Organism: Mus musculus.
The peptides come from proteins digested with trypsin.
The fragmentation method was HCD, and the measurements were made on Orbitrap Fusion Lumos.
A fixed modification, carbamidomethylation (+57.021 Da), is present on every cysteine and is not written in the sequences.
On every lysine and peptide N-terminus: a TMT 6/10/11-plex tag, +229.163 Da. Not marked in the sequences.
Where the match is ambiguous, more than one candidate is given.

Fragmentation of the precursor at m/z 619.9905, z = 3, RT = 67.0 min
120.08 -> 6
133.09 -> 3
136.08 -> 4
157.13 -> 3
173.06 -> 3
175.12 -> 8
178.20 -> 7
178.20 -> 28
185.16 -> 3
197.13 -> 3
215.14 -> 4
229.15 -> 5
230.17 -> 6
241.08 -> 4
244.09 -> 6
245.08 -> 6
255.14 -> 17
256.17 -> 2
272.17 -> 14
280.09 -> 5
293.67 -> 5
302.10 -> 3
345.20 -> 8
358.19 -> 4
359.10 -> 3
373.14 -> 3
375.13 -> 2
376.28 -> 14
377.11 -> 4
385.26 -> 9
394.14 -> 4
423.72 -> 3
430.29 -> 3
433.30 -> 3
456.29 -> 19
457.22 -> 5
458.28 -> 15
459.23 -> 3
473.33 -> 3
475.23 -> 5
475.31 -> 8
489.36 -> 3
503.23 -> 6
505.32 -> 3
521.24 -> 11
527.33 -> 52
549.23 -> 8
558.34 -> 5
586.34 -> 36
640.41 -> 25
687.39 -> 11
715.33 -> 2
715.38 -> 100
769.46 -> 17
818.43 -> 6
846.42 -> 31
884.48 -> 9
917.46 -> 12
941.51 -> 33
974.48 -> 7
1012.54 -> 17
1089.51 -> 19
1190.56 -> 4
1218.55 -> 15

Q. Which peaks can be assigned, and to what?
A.
173.06 int(GD)
175.12 y1
230.17 whole tag
244.09 int(AGD)
245.08 int(DE)
255.14 y2-NH3
256.17 int(IAA)
272.17 y2
302.10 int(GDE)
345.20 b1
373.14 int(AGDE)
375.13 int(MAGD)
385.26 y3
430.29 a2
456.29 y4
458.28 b2
527.33 y5
558.34 a3
586.34 b3
640.41 y6
687.39 a4
715.38 b4
769.46 y7
818.43 a5
846.42 b5
884.48 y8
917.46 b6
941.51 y9
974.48 b7
1012.54 y10
1089.51 b8
1190.56 a9
1218.55 b9

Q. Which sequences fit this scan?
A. DLQEMAGDEIAALPR - 0.99

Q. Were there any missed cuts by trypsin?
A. None.

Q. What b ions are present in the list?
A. b1, b2, b3, b4, b5, b6, b7, b8 and b9.